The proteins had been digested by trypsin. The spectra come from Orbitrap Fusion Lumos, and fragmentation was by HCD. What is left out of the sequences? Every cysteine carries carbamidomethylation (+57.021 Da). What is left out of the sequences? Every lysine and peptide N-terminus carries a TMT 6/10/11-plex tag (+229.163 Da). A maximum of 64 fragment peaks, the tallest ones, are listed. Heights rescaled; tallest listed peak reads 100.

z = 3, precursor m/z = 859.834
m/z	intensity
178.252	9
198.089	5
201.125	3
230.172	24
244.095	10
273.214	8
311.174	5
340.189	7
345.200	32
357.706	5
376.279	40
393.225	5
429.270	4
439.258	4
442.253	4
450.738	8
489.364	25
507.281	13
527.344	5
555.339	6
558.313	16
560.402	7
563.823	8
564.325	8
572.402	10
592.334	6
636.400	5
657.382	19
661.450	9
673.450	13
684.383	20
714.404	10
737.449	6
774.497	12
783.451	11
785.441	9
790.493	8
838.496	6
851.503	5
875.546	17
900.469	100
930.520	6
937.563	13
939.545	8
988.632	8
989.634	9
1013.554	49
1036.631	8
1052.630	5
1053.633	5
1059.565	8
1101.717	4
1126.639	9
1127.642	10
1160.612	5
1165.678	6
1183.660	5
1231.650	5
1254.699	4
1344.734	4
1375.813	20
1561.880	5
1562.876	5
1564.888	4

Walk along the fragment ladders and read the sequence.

The precursor sits at m/z 859.834 with charge 3+, so the neutral mass is 2576.480 Da.

y ions read from the C-terminal end; the starting point is water plus a proton (19.018):
y1 376.279: +357.261 = K(+229.16)
y2 489.364: +113.085 = L/I
y3 636.400: +147.036 = M(+15.99)
y4 737.449: +101.049 = T
y5 838.496: +101.047 = T
y6 939.545: +101.049 = T
y7 1052.630: +113.085 = L/I
Going from the last y ion to the whole peptide (MH+): 1524.86 = a stretch that the mass alone does not identify

b ions read from the N-terminal end; the starting point is a proton (1.007):
b2 429.270: +428.263 = a gap, perhaps A + Q, after taking off the terminal +229.16
b3 558.313: +129.043 = E
b4 657.382: +99.069 = V
b5 714.404: +57.022 = G
b6 785.441: +71.037 = A
b7 900.469: +115.028 = D
b8 1013.554: +113.085 = L/I
b9 1126.639: +113.085 = L/I
b10 1183.660: +57.021 = G
b11 1254.699: +71.039 = A

Across the two ladders, b 1254.699 to the complement of y 1052.630: 271.17 = a stretch that the mass alone does not identify

From these steps alone: <428.263>EVGADLLGA<271.17>LTTTM(ox)LK. Each L may be isoleucine.

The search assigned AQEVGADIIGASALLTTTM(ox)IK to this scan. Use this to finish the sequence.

428.263 = (tmt)-AQ (calculated 428.259)
271.17 = SAL (calculated 271.153)
Its calculated mass is 2576.450 Da, and the precursor gives 2576.480.

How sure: 0.99
Interpreted peaks: b7 900.469; b8 1013.554; y1 376.279; y2 489.364; cleaved tag 230.172; b4 657.382; y6-CH4SO 875.546; b3 558.313; y4-CH4SO 673.450; y5-CH4SO 774.497; internal GAD 244.095; b9+i 1127.642; b5 714.404; y3-CH4SO 572.402; b9 1126.639; y7-CH4SO+i 989.634; b6 785.441; y6 939.545; a1 273.214; y7-CH4SO 988.632; y4 737.449; y5 838.496; b10 1183.660; y3 636.400; y7+i 1053.633; y7 1052.630; y8-CH4SO 1101.717; b2 429.270; b11 1254.699
Probable co-eluting peptide: DPIEVFETALK/2 at m/z 860.51, with b2 442.253; b3 555.339; y3 560.402; y4 661.450; b4 684.383; b5 783.451; y5 790.493; b6 930.520; y6 937.563; y7 1036.631; b7 1059.565; b8 1160.612; y8 1165.678; b9 1231.650; b10 1344.734; y10 1375.813